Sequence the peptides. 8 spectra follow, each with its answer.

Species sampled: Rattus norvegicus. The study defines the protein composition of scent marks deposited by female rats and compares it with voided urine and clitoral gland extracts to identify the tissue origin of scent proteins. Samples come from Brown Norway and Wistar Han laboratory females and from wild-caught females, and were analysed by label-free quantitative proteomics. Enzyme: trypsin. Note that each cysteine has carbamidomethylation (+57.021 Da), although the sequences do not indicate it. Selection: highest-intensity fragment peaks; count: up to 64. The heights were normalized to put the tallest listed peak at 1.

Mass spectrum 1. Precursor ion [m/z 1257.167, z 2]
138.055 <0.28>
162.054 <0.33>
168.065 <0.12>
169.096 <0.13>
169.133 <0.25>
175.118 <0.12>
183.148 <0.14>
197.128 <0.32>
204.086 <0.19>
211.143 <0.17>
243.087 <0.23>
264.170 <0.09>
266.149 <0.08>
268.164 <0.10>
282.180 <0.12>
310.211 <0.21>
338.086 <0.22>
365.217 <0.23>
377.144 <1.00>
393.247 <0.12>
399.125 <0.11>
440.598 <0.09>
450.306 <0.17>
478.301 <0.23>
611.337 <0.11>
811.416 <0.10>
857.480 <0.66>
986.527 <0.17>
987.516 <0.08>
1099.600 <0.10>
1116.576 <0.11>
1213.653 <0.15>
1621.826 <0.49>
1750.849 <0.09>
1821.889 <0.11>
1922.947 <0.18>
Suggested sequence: LPAPVLTAEPSSHNLEPGSTVQLR (confident, 99%)
What each peak is: 175.118 is y1, 857.480 is y8, 986.527 is y9, 1099.600 is y10, 1213.653 is y11, 1621.826 is y15, 811.416 is y15++, 1750.849 is y16, 1821.889 is y17, 1922.947 is y18, 1116.576 is y21++, 211.143 is b2, 282.180 is b3, 478.301 is b5, 264.170 is b3-H2O, 183.148 is a2, 450.306 is a5, 169.096 is int. PA, 169.133 is int. PV-CO, 197.128 is int. PV, 266.149 is int. PAP, 268.164 is int. APV, 310.211 is int. PVL, 365.217 is int. PAPV, 611.337 is int. PVLTAE

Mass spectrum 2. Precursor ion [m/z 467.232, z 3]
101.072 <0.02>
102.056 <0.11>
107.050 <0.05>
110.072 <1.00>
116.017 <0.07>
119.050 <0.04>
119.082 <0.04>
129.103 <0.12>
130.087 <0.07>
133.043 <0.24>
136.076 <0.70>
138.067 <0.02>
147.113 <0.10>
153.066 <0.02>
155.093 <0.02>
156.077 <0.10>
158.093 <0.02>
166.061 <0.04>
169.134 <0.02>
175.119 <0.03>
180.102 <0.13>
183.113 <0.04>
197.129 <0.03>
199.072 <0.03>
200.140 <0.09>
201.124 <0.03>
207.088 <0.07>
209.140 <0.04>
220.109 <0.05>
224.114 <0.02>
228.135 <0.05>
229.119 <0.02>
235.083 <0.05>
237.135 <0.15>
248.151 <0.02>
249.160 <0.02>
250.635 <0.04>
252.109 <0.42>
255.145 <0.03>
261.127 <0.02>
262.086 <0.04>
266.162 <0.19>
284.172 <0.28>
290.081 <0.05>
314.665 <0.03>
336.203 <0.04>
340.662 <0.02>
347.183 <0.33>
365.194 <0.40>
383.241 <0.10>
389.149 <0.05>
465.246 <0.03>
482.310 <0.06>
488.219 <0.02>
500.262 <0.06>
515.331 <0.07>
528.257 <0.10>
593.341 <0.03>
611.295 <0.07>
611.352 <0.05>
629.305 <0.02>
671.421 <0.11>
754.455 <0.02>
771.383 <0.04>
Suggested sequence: HNLYTCEVVHK (confident, 99%)
What each peak is: 147.113 is y1, 284.172 is y2, 383.241 is y3, 482.310 is y4, 611.352 is y5, 771.383 is y6, 252.109 is b2, 365.194 is b3, 528.257 is b4, 629.305 is b5, 129.103 is y1-H2O, 130.087 is y1-NH3, 266.162 is y2-H2O, 593.341 is y5-H2O, 235.083 is b2-NH3, 347.183 is b3-H2O, 611.295 is b5-H2O, 224.114 is a2, 500.262 is a4, 200.140 is int. NL-CO, 201.124 is int. EV-CO, 209.140 is int. VH-CO, 228.135 is int. NL, 229.119 is int. EV, 237.135 is int. VH, 262.086 is int. TC, 290.081 is int. CE, 336.203 is int. VVH, 389.149 is int. CEV, 465.246 is int. EVVH, 488.219 is int. CEVV, 102.056 is immonium E, 110.072 is immonium H, 133.043 is immonium C(cam), 136.076 is immonium Y

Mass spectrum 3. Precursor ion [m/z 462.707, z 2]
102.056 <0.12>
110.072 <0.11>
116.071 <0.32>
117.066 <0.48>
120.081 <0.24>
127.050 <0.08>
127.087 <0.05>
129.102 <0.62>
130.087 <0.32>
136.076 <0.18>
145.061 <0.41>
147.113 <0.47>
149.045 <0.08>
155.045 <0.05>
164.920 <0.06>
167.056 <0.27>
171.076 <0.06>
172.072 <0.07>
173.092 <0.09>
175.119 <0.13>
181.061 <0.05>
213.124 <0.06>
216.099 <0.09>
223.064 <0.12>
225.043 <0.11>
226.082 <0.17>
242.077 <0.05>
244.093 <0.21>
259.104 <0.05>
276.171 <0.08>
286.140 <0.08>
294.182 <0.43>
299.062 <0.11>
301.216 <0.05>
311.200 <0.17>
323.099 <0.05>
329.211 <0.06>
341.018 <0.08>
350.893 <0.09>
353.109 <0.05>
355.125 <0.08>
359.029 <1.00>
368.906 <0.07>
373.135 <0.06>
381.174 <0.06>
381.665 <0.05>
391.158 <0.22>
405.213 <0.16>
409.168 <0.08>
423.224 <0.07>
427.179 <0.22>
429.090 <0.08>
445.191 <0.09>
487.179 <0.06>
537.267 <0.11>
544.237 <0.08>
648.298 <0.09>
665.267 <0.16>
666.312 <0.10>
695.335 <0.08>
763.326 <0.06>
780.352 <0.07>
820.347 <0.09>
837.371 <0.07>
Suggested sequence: SGNENEFK (confident, 99%)
What each peak is: 147.113 is y1, 294.182 is y2, 423.224 is y3, 537.267 is y4, 666.312 is y5, 780.352 is y6, 837.371 is y7, 145.061 is b2, 259.104 is b3, 129.102 is y1-H2O, 130.087 is y1-NH3, 276.171 is y2-H2O, 405.213 is y3-H2O, 648.298 is y5-H2O, 763.326 is y6-NH3, 820.347 is y7-NH3, 127.050 is b2-H2O, 242.077 is b3-NH3, 117.066 is a2, 355.125 is int. ENE-H2O, 373.135 is int. ENE, 487.179 is int. NENE, 102.056 is immonium E, 120.081 is immonium F

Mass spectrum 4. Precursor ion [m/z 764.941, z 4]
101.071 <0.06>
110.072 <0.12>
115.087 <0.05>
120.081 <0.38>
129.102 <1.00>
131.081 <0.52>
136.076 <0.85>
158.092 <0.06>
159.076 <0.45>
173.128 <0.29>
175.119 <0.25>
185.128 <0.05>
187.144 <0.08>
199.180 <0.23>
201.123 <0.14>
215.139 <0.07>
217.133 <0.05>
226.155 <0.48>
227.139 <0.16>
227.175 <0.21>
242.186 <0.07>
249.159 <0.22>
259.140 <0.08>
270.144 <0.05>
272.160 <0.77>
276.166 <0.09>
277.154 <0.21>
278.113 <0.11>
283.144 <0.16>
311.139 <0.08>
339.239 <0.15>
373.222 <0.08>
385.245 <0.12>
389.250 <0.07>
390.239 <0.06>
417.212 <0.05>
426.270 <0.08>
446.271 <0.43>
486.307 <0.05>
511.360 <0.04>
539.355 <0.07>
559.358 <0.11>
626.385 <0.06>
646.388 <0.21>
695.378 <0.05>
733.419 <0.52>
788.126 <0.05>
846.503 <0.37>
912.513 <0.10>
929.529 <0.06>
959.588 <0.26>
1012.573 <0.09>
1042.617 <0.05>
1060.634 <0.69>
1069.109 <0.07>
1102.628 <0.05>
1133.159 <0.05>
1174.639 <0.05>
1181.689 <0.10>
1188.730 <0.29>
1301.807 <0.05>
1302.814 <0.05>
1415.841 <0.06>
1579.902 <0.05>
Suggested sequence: SAILYFPKLSISGTYNLKTLLSSLGITR (confident, 99%)
What each peak is: 175.119 is y1, 276.166 is y2, 389.250 is y3, 446.271 is y4, 559.358 is y5, 646.388 is y6, 733.419 is y7, 846.503 is y8, 959.588 is y9, 1060.634 is y10, 1188.730 is y11, 1301.807 is y12, 912.513 is y17++, 1012.573 is y19++, 1069.109 is y20++, 1133.159 is y21++, 1181.689 is y22++, 788.126 is y22+++, 159.076 is b2, 272.160 is b3, 385.245 is b4, 695.378 is b6, 158.092 is y1-NH3, 259.140 is y2-NH3, 1042.617 is y10-H2O, 1102.628 is b10-H2O, 131.081 is a2, 173.128 is int. LS-CO, 185.128 is int. AI, 187.144 is int. TL-CO, 199.180 is int. IL-CO, 201.123 is int. LS, 215.139 is int. TL, 226.155 is int. PK, 227.175 is int. IL, 242.186 is int. KL, 249.159 is int. LY-CO, 277.154 is int. LY, 278.113 is int. YN, 283.144 is int. YF-CO, 311.139 is int. YF, 339.239 is int. PKL, 373.222 is int. FPK, 390.239 is int. ILY, 426.270 is int. PKLS, 486.307 is int. FPKL, 539.355 is int. PKLSI, 626.385 is int. PKLSIS, 120.081 is immonium F, 136.076 is immonium Y, 1302.814 is y12 iso1

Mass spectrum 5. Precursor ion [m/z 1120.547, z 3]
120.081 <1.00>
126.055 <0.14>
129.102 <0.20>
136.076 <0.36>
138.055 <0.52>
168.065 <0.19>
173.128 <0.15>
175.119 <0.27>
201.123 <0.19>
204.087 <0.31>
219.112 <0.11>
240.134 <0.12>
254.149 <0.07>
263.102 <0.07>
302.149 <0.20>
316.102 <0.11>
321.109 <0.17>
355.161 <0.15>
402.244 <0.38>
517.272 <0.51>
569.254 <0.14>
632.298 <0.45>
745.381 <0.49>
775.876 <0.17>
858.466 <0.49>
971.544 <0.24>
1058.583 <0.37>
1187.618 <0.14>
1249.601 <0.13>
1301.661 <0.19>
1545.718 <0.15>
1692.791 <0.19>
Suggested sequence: (pyro)-QKDVDKEFYLFATVFDENESLLLDDNIR (confident, 99%)
What each peak is: 175.119 is y1, 402.244 is y3, 517.272 is y4, 632.298 is y5, 745.381 is y6, 858.466 is y7, 971.544 is y8, 1058.583 is y9, 1187.618 is y10, 1301.661 is y11, 1545.718 is y13, 1692.791 is y14, 240.134 is b2, 355.161 is b3, 569.254 is b5, 1249.601 is b10, 775.876 is b13-H2O++, 173.128 is int. TV-CO, 201.123 is int. TV, 219.112 is int. FA, 263.102 is int. FD, 120.081 is immonium F, 136.076 is immonium Y

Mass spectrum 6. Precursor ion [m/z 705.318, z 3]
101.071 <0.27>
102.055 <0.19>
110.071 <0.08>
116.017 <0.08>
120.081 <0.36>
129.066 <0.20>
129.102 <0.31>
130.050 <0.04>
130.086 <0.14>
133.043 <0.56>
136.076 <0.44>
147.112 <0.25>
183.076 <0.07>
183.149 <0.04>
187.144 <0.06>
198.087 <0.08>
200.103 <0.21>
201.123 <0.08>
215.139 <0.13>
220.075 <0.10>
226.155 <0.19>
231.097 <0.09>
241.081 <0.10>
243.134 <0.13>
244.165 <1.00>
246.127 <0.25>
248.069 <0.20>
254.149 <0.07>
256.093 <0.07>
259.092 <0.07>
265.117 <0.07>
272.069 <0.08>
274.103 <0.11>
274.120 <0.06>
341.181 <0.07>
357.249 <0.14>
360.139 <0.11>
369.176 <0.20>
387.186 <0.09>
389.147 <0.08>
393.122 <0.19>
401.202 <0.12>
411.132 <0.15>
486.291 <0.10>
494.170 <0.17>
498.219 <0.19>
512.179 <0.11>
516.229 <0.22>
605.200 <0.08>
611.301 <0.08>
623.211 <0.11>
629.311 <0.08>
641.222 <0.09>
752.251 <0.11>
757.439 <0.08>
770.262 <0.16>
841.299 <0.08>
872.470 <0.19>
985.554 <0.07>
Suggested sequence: CSYTEEAQCIDGTIEIPK (confident, 99%)
What each peak is: 147.112 is y1, 244.165 is y2, 357.249 is y3, 486.291 is y4, 757.439 is y7, 872.470 is y8, 985.554 is y9, 248.069 is b2, 411.132 is b3, 512.179 is b4, 641.222 is b5, 770.262 is b6, 841.299 is b7, 129.102 is y1-H2O, 130.086 is y1-NH3, 226.155 is y2-H2O, 393.122 is b3-H2O, 494.170 is b4-H2O, 623.211 is b5-H2O, 752.251 is b6-H2O, 133.043 is a1, 220.075 is a2, 187.144 is int. TI-CO, 200.103 is int. AQ, 215.139 is int. TI, 231.097 is int. TE, 241.081 is int. EE-H2O, 243.134 is int. IE, 246.127 is int. CI-CO, 256.093 is int. DGT-H2O, 259.092 is int. EE, 265.117 is int. YT, 274.103 is int. DGT, 274.120 is int. CI, 360.139 is int. TEE, 387.186 is int. IDGT, 389.147 is int. CID, 401.202 is int. GTIE, 101.071 is immonium Q, 102.055 is immonium E, 136.076 is immonium Y

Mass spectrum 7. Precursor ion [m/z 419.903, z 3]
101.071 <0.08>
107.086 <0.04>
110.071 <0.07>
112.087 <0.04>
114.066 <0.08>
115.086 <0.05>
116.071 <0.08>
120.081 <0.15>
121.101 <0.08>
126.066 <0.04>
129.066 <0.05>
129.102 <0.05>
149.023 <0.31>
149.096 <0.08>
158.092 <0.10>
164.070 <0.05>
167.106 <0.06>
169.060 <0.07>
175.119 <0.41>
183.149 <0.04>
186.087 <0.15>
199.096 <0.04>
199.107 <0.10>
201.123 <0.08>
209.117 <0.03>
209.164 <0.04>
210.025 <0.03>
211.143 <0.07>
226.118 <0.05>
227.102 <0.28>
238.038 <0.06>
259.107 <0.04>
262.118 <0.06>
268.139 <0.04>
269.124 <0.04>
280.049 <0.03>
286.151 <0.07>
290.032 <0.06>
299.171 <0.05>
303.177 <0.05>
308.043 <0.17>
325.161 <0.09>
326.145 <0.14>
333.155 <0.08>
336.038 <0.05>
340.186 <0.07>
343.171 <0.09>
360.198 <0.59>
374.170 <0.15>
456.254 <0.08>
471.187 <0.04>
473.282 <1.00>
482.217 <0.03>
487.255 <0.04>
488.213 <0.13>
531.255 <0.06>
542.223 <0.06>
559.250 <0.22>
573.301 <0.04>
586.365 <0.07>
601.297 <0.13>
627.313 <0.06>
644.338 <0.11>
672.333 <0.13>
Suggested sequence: IPEFNAIIGQR (confident, 99%)
What each peak is: 175.119 is y1, 303.177 is y2, 360.198 is y3, 473.282 is y4, 586.365 is y5, 211.143 is b2, 340.186 is b3, 487.255 is b4, 601.297 is b5, 672.333 is b6, 158.092 is y1-NH3, 286.151 is y2-NH3, 343.171 is y3-NH3, 456.254 is y4-NH3, 183.149 is a2, 573.301 is a5, 644.338 is a6, 186.087 is int. NA, 199.107 is int. PE-CO, 227.102 is int. PE, 262.118 is int. FN, 299.171 is int. NAI, 333.155 is int. FNA, 374.170 is int. PEF, 488.213 is int. PEFN, 559.250 is int. PEFNA, 101.071 is immonium Q, 112.087 is immonium R-NH3, 120.081 is immonium F

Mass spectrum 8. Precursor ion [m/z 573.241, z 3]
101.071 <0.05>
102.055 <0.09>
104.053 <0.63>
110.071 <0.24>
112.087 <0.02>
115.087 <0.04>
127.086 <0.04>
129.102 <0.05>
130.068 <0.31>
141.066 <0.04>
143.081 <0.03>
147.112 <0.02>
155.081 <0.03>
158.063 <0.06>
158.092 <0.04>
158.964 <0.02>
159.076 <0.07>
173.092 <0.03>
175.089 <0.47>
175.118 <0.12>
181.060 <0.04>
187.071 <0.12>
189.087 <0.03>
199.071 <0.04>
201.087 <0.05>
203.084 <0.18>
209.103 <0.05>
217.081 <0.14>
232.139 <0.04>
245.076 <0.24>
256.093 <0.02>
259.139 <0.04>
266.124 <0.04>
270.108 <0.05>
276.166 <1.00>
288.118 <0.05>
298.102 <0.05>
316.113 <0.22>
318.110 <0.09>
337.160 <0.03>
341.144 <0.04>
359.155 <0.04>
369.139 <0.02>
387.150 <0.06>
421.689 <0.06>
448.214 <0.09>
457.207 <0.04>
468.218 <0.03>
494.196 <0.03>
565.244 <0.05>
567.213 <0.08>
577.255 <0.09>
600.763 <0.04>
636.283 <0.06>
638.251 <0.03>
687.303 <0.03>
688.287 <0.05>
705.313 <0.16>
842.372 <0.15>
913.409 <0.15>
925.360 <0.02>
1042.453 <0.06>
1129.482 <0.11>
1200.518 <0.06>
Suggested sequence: MADEAASEAHQEGDTR (confident, 99%)
What each peak is: 175.118 is y1, 276.166 is y2, 448.214 is y4, 577.255 is y5, 705.313 is y6, 842.372 is y7, 421.689 is y7++, 913.409 is y8, 457.207 is y8++, 1042.453 is y9, 1129.482 is y10, 565.244 is y10++, 1200.518 is y11, 600.763 is y11++, 636.283 is y12++, 203.084 is b2, 318.110 is b3, 158.092 is y1-NH3, 259.139 is y2-NH3, 687.303 is y6-H2O, 688.287 is y6-NH3, 175.089 is a2, 115.087 is int. AA-CO, 141.066 is int. AS-H2O, 143.081 is int. AA, 159.076 is int. AS, 173.092 is int. EA-CO, 187.071 is int. AD, 189.087 is int. SE-CO, 199.071 is int. SE-H2O, 201.087 is int. EA, 209.103 is int. AH, 217.081 is int. SE, 245.076 is int. DE, 266.124 is int. HQ, 270.108 is int. ASE-H2O, 288.118 is int. ASE, 298.102 is int. ADE-H2O, 316.113 is int. ADE, 337.160 is int. AHQ, 359.155 is int. EAAS, 387.150 is int. ADEA, 101.071 is immonium Q, 102.055 is immonium E, 104.053 is immonium M, 110.071 is immonium H, 112.087 is immonium R-NH3